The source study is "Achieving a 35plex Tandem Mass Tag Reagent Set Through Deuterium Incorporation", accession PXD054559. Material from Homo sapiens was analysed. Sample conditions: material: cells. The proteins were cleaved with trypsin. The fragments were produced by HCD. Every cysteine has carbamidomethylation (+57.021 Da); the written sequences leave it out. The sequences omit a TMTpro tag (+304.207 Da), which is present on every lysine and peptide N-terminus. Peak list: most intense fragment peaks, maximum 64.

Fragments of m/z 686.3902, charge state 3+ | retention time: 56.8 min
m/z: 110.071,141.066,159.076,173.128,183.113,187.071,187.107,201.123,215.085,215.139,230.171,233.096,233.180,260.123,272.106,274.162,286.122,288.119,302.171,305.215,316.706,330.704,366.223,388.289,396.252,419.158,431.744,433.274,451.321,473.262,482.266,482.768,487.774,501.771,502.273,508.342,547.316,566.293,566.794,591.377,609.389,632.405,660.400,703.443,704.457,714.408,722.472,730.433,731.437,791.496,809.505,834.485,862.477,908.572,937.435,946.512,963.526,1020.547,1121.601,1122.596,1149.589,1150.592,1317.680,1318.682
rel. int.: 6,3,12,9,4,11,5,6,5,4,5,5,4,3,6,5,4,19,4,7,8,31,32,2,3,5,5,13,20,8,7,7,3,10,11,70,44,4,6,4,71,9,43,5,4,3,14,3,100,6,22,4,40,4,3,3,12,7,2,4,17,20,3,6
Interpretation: QNLAMTGEVSLTGK
Reliability: 99%
Not ruled out: none
Mods: only the fixed ones
Calculated mass: 2056.1484 Da
Share of listed intensity explained: 78%
Backbone bonds with an ion: 13 of 13
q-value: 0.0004
Taxon: Homo sapiens
Measured neutral mass: 2056.149 Da
Residues the ladder does not order: none
Assignments: {"451.321": "y1", "508.342": "y2", "609.389": "y3", "722.472": "y4", "809.505": "y5", "908.572": "y6", "433.274": "b1", "547.316": "b2", "660.400": "b3", "731.437": "b4", "862.477": "b5", "963.526": "b6", "1020.547": "b7", "1149.589": "b8", "591.377": "y3-H2O", "704.457": "y4-H2O", "791.496": "y5-H2O", "396.252": "y5-H2O^2+", "714.408": "b4-NH3", "1317.680": "b10-H2O", "632.405": "a3", "703.443": "a4", "834.485": "a5", "1121.601": "a8", "141.066": "internal TG-H2O", "159.076": "internal TG", "173.128": "internal SL-CO", "183.113": "internal SL-H2O", "187.071": "internal GE", "187.107": "internal VS", "201.123": "internal SL", "215.085": "internal MT-H2O", "215.139": "internal LT", "233.096": "internal MT", "288.119": "internal TGE", "302.171": "internal SLT", "419.158": "internal MTGE", "305.215": "cleaved tag", "1150.592": "b8 iso1"}